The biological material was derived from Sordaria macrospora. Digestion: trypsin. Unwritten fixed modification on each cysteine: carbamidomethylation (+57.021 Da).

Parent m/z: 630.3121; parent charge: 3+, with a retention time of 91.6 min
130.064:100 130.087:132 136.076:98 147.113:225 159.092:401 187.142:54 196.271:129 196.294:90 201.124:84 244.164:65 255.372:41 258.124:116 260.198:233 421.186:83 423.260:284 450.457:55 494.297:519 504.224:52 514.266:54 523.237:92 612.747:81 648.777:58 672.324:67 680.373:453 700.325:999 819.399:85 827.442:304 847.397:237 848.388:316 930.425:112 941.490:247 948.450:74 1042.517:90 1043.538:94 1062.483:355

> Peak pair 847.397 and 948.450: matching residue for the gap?
Subtraction gives 101.053, which matches the residue mass of threonine (T) (101.048).

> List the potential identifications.
DIRDEAFTNFWAYLK
Probability: 0.99

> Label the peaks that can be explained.
130.087	y1-NH3+
136.076	immonium Y
147.113	y1+
159.092	immonium W
201.124	a2+
258.124	int WA
260.198	y2+
421.186	int WAY
423.260	y3+
494.297	y4+
514.266	int IRDE
523.237	b9-NH3++
680.373	y5+
700.325	b6+
819.399	a7+
827.442	y6+
847.397	b7+
930.425	b8-H2O+
941.490	y7+
948.450	b8+
1042.517	y8+
1062.483	b9+

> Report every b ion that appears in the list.
b6, b7, b8 and b9.